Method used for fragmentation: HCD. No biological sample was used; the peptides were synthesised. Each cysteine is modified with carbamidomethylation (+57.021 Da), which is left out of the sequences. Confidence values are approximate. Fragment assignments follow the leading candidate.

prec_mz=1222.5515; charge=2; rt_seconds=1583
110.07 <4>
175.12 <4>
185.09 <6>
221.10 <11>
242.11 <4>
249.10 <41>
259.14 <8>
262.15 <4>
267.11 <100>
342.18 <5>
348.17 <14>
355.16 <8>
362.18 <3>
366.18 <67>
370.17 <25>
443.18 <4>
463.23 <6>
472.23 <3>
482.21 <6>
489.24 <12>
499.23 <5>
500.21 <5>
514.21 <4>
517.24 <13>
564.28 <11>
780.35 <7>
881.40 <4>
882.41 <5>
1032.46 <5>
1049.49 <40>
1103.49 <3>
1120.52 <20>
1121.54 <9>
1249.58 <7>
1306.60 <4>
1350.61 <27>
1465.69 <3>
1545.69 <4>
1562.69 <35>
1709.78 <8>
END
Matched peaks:
- 175.12: y1 +R
- 262.15: y2 +S
- 564.28: y5 +TSN
- 780.35: y7 +SE
- 881.40: y8 +T
- 1049.49: y10 +PA
- 1120.52: y11 +A
- 1249.58: y12 +E
- 1350.61: y13 +T
- 1562.69: y15 +PD
- 1709.78: y16 +F
- 267.11: b2 +EH
- 366.18: b3 +V
- 463.23: b4 +P
- 882.41: b8
- 1032.46: y10-NH3
- 1103.49: y11-NH3
- 249.10: b2-H2O
- 348.17: b3-H2O
- 1545.69: b15-H2O
- 185.09: PS internal
- 242.11: PSG internal
- 370.17: PSGQ internal
- 514.21: PDTEA internal
- 517.24: PSGQF internal
- 110.07: imm(H)
Sequence: EHVPSGQFPDTEAPATSETSNSR [confident, 99%]
Formula: C101H154N30O41
Precursor mass error: -0.1 ppm
Bond coverage: 14 of 22
Measured neutral mass: 2443.088 Da
Residues the ladder does not order: E1-H2, S5-Q7, P9-D10, P14-A15, S17-E18, T19-N21